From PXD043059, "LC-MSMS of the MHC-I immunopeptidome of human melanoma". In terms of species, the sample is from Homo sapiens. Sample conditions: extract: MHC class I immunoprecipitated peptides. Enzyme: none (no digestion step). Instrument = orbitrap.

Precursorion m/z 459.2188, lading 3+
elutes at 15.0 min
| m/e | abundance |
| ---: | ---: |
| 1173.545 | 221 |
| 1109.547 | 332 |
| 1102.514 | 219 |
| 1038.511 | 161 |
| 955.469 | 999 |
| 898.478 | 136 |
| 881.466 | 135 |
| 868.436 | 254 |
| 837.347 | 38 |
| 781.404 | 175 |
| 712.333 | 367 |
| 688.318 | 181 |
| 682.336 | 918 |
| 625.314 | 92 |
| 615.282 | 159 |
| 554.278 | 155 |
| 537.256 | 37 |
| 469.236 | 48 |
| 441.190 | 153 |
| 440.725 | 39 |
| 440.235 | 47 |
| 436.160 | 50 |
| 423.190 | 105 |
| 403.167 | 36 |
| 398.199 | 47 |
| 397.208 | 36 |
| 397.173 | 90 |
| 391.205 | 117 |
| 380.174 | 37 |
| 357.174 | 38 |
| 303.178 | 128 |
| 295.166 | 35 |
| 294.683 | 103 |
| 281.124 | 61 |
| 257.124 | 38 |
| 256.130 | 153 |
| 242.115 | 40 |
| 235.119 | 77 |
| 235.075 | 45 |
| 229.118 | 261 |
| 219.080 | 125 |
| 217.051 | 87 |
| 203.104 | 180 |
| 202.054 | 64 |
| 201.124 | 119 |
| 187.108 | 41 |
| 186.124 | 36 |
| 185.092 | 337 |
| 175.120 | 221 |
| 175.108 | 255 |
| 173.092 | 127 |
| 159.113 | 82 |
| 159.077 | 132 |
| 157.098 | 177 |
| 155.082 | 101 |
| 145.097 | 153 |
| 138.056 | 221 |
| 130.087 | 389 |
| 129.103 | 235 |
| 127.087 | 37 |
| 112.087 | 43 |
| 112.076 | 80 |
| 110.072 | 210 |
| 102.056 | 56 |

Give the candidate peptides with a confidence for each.
TTAM(+15.99)SSVGANHQR
Reliability: 0.99

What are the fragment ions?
[(110.072, "imm(H)"), (112.087, "imm(R-NH3)"), (129.103, "internal VG-CO"), (145.097, "internal TA-CO"), (155.082, "internal TA-H2O"), (157.098, "internal VG"), (159.113, "internal SV-CO"), (173.092, "internal TA"), (175.108, "a2+"), (175.120, "y1+"), (185.092, "b2-H2O+"), (187.108, "internal SV"), (203.104, "b2+"), (219.080, "internal AM(+15.99)"), (235.075, "internal M(+15.99)S"), (256.130, "b3-H2O+"), (303.178, "y2+"), (357.174, "b4-CH4SO+"), (391.205, "y7++"), (403.167, "b4-H2O+"), (440.235, "y3+"), (469.236, "y9-H2O++"), (537.256, "y4-NH3+"), (554.278, "y4+"), (625.314, "y5+"), (682.336, "y6+"), (688.318, "p++"), (781.404, "y7+"), (868.436, "y8+"), (955.469, "y9+"), (1038.511, "y10-CH4SO+"), (1102.514, "y10+"), (1109.547, "y11-CH4SO+"), (1173.545, "y11+")]